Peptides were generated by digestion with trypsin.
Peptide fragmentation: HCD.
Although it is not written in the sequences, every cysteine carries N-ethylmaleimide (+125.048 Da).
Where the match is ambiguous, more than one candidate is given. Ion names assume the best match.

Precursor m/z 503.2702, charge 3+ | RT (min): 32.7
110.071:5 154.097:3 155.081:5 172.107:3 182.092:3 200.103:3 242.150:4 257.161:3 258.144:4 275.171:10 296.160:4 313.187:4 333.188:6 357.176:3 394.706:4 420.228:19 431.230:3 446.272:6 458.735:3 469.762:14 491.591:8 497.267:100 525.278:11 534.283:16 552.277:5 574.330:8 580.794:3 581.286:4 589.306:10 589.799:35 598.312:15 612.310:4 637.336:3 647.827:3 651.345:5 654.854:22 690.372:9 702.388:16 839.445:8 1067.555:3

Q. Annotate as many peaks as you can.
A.
ion	m/z
parent-H2O^3+	497.267
y10-NH3^2+	589.799
y11^2+	654.854
y7^2+	420.228
y9^2+	534.283
y6	702.388
y10^2+	598.312
y8^2+	469.762
y9-H2O^2+	525.278
y10-H2O^2+	589.306
y12^2+	690.372
y5	574.330
y7	839.445
y3	333.188
y4	446.272
H immonium	110.071
b5-H2O	552.277
b6-H2O	651.345
b3	313.187
b3-NH3	296.160
int LQ	242.150
b7-H2O^2+	394.706
a2	172.107
b2-H2O	182.092
int QEV	357.176
b8-H2O^2+	458.735
b2	200.103
y9	1067.555

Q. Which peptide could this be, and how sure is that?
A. QALQEVHQQLASR [99%]